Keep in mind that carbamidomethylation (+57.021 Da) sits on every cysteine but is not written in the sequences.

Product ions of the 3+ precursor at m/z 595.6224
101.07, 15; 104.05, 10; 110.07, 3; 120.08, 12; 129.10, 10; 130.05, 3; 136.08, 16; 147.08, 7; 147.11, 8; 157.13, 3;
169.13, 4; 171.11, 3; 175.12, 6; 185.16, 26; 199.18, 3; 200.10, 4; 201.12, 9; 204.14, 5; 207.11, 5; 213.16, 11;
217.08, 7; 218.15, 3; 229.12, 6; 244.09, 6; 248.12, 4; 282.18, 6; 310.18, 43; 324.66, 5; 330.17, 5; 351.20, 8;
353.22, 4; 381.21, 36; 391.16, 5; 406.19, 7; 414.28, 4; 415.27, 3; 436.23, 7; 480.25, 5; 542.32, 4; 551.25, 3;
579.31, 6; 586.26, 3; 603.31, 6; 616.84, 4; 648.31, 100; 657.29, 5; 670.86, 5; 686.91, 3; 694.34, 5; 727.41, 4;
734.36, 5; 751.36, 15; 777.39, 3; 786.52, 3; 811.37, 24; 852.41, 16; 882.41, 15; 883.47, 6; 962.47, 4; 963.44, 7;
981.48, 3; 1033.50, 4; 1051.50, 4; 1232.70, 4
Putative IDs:
- VIQDFMAQTGDVEFGK | 99%
Formula: C79H121N19O26S | Theoretical neutral mass: 1783.8451 Da | Mass error: +0.2 ppm | Share of listed intensity explained: 32% | Cleavages seen: 11 of 15 | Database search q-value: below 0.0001 | Precursor neutral mass: 1783.845 Da
Ion assignments:
ion	m/z
immonium Q	101.07
immonium M	104.05
immonium F	120.08
y1-H2O	129.10
y1	147.11
a2	185.16
y2	204.14
b2	213.16
y3	351.20
internal-QDF	391.16
y4	480.25
y5	579.31
b5	603.31
y6	694.34
b6	734.36
y7	751.36
y8	852.41
y9-H2O	962.47
y9-NH3	963.44
y10-H2O	1033.50
y10	1051.50

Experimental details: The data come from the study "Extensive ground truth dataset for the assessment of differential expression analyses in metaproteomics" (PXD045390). Enzymatic digestion was performed using trypsin. Recorded with HCD fragmentation (instrument: Orbitrap Exploris 480).